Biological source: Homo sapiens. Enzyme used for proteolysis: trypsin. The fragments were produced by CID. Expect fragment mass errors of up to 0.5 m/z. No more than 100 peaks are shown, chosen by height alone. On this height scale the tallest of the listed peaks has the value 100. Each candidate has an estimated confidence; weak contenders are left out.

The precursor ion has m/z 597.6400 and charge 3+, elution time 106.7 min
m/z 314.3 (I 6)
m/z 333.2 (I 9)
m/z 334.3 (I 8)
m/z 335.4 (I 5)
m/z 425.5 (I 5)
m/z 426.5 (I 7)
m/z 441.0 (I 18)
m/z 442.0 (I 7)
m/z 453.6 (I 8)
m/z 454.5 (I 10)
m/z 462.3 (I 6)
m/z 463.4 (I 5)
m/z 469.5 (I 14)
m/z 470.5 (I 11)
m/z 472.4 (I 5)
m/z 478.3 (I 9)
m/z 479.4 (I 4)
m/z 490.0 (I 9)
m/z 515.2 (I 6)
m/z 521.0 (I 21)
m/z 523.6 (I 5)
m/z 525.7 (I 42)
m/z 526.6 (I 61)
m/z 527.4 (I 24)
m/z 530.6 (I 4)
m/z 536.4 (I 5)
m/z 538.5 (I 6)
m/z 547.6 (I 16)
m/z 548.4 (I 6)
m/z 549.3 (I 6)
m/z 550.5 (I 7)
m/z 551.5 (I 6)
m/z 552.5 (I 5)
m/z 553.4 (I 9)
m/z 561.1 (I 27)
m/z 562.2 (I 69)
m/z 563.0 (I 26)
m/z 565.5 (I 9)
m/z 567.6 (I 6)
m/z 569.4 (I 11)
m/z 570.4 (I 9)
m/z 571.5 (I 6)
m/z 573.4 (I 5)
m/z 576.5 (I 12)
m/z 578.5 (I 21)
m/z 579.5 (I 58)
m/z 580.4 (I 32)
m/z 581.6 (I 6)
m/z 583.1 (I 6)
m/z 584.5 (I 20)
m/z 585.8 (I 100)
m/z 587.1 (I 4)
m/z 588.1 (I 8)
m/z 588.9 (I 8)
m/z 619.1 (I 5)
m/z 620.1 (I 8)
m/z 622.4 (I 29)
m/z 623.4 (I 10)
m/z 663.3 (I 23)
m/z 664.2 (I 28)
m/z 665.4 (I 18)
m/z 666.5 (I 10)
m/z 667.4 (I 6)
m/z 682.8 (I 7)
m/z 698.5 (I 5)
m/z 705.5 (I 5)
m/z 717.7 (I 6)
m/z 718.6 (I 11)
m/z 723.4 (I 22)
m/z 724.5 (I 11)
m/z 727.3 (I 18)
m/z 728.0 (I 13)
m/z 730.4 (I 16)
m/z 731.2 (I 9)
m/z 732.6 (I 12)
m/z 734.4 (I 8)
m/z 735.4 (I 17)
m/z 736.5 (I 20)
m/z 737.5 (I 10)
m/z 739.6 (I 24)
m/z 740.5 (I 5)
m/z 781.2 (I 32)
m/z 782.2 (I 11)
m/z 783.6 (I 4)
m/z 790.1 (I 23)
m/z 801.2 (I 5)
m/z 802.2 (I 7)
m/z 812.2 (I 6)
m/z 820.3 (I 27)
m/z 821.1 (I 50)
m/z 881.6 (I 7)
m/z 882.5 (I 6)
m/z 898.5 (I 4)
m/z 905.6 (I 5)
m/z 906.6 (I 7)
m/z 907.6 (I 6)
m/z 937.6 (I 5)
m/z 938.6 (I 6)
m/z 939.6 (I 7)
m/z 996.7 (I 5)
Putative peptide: AQ[Deamidated]LLEIAKANAAAM[Oxidation]C[Carbamidomethyl]AK - speculative, 35% / LVTPGETPSWTGSGFVR - speculative, 30% / something else - speculative, 35%
Neutral mass: 1789.898 Da
Annotated peaks for the leading candidate: 314.3 b3, 526.6 y10++, 562.2 y11++, 723.4 b7-NH3, 724.5 b7-NH3 isotope, 739.6 y14++, 939.6 b9